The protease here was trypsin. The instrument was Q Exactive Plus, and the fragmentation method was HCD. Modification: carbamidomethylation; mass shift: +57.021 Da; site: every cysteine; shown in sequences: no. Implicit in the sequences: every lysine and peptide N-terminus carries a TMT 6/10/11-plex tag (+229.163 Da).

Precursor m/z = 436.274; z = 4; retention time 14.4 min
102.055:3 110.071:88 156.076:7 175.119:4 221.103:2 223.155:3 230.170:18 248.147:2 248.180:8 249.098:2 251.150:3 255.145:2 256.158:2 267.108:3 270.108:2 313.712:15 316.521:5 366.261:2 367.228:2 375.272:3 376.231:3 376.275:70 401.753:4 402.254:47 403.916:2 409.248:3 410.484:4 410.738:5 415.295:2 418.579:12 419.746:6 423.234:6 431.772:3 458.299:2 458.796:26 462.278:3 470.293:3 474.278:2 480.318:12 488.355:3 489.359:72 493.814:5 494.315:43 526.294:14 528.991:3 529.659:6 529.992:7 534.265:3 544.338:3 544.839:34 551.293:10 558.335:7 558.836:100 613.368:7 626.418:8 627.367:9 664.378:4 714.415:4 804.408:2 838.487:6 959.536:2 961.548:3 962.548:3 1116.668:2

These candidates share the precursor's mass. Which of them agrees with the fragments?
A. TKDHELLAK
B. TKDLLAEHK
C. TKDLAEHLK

C: TKDLAEHLK. A count of matched b and y ions gives 3 for A, 4 for B and 12 for C.

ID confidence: near certain, 99%
Labelled peaks: imm(E) at 102.055; imm(H) at 110.071; int HL-CO at 223.155; whole tag at 230.170; int EH-H2O at 249.098; int HL at 251.150; int EH at 267.108; y3 2+ at 313.712; y1 at 376.275; b3 2+ at 402.254; b7 3+ at 418.579; parent-H2O 4+ at 431.772; b4 2+ at 458.796; y6 2+ at 470.293; y2 at 489.359; b5 2+ at 494.315; b6 2+ at 558.836; y3 at 626.418; b7 2+ at 627.367; b6 at 1116.668